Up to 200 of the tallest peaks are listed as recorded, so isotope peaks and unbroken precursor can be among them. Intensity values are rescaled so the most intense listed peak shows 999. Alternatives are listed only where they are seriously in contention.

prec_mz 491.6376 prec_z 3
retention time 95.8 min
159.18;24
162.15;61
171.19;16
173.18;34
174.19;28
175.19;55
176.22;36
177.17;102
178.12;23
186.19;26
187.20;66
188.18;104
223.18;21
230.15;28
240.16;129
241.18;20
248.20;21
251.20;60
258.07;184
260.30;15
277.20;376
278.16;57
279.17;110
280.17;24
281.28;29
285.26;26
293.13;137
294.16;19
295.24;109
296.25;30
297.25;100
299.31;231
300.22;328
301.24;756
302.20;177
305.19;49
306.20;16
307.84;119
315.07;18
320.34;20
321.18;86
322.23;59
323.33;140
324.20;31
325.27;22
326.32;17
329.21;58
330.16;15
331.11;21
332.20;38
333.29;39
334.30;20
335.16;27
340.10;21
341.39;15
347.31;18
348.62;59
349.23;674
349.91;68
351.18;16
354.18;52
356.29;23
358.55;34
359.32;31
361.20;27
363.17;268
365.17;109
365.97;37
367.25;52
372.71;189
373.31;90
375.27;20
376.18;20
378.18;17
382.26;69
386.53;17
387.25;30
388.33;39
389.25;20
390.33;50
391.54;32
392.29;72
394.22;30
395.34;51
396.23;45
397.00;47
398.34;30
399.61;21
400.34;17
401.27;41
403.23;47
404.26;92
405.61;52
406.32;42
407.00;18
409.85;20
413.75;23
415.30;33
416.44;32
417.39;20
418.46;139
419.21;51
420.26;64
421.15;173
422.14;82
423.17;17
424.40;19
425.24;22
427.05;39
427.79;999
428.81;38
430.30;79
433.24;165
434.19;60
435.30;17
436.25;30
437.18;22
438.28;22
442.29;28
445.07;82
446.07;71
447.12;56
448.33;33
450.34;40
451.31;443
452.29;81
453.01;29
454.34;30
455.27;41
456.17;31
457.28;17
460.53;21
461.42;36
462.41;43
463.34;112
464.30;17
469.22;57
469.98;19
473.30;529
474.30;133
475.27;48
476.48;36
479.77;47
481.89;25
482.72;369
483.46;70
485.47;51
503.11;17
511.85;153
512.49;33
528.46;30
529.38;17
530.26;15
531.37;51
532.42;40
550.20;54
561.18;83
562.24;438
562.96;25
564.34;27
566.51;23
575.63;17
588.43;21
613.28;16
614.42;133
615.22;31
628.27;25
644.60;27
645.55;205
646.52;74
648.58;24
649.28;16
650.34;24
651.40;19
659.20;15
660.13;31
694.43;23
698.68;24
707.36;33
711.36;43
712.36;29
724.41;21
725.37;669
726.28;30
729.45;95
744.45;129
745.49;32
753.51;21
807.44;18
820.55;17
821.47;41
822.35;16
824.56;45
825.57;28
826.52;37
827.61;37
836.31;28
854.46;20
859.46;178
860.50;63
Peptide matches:
  (tmtpro)-IIGGVDYK(tmtpro) 0.90
Modified residues: a TMTpro tag on the N-terminus and a TMTpro tag on K8; Formula: C56[13C]14H115N11[15N]4O18; Precursor mass error: +1.0 ppm; Bond coverage: 7 of 7; Precursor neutral mass: 1471.891 Da
Ion assignments:
y2^2	307.84
b4^2	323.33
b5^2	372.71
b1	418.46
y1-H2O	433.24
y1-H2O 13C	434.19
y1	451.31
y1 13C	452.29
b7^2	511.85
b2	531.37
b3	588.43
y2	614.42
b4	645.55
b4 13C	646.52
y3	729.45
b5	744.45
b5 13C	745.49
b6	859.46
b6 13C	860.50

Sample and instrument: Biological source: Homo sapiens. Conditions of this sample: strain: HEK293; material: streptavidin pulldown of cell lysate; extract: biotinylated proteins (BASU proximity labelling, streptavidin enrichment); mixed conditions: ZIKV sfRNA-BoxB or control RNA motif, Zika virus or mock infection. The digest was prepared with trypsin. Instrument: Q Exactive HF; fragmentation: CID. MS2 resolution: low (0.5 m/z tolerance).